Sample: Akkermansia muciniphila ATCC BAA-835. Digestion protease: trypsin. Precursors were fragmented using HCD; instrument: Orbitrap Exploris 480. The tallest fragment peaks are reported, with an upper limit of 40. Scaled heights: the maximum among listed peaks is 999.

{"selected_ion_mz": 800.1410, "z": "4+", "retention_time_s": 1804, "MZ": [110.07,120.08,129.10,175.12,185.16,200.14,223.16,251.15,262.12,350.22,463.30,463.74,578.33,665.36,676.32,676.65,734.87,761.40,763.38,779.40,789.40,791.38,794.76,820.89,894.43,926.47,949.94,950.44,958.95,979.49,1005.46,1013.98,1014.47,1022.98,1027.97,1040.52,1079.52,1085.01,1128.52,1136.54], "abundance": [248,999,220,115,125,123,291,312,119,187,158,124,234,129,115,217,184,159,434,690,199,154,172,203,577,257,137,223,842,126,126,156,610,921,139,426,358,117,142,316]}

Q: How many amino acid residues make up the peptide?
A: Number of residues: 26.

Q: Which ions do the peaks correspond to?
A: 110.07 [immonium H], 120.08 [immonium F], 175.12 [y1], 223.16 [a2], 251.15 [b2], 262.12 [NF internal], 350.22 [b3], 463.30 [b4], 463.74 [b8 2+], 578.33 [b5], 665.36 [b6], 761.40 [b7-H2O], 763.38 [y12 2+], 779.40 [b7], 789.40 [y6], 820.89 [y13 2+], 894.43 [y14 2+], 926.47 [b8], 949.94 [b16-NH3 2+], 950.44 [y15-NH3 2+], 958.95 [y15 2+], 1014.47 [y16-NH3 2+], 1022.98 [y16 2+], 1040.52 [b9], 1079.52 [y17 2+], 1136.54 [y18 2+]

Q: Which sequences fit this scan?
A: HIVIDSNFNIQEFDNELHKDNNETRR, firm